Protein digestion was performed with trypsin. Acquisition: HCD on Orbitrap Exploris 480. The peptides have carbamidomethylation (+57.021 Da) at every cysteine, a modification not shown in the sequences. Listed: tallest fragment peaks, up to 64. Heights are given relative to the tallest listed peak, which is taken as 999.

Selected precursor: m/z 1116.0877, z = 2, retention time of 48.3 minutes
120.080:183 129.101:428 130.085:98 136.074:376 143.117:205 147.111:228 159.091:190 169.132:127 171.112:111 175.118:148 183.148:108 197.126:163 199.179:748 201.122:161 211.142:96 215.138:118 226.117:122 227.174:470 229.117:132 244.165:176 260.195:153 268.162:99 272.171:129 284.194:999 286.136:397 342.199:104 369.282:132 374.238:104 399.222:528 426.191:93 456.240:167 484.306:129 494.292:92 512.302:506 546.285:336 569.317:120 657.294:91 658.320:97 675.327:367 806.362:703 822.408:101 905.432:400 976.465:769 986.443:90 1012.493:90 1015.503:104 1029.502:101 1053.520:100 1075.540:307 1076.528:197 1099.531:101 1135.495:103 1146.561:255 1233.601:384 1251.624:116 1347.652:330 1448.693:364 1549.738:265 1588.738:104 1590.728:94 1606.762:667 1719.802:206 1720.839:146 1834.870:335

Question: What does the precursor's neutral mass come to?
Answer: First m/z − 1.00728, then × 2: 2230.161 Da.

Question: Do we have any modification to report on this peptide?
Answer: Negative.

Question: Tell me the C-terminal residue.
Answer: K, lysine.

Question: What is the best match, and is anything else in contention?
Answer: {"IIGIDLGTTNSAVAVMEGDNIK": "99%"}

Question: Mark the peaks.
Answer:
129.101	y1-H2O
130.085	y1-NH3
143.117	internal-IG-CO
147.111	y1
171.112	internal-IG
199.179	a2
201.122	internal-ID-CO
227.174	b2
229.117	internal-ID
260.195	y2
284.194	b3
286.136	internal-GID
342.199	internal-IDL
374.238	y3
399.222	internal-IGID
484.306	a5
494.292	b5-H2O
512.302	b5
546.285	y5
675.327	y6
806.362	y7
905.432	y8
976.465	y9
1075.540	y10
1146.561	y11
1233.601	y12
1347.652	y13
1448.693	y14
1549.738	y15
1588.738	y16-H2O
1606.762	y16
1834.870	y18

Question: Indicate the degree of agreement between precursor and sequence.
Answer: Error +4.2 ppm vs. calculated m/z 1116.0830.

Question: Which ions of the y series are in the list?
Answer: y1, y2, y3, y5, y6, y7, y8, y9, y10, y11, y12, y13, y14, y15, y16 and y18.

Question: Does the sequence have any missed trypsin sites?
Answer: None were missed.

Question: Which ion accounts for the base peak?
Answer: It is b3 at m/z 284.194: the first 3 residues (IIG), charge 1+.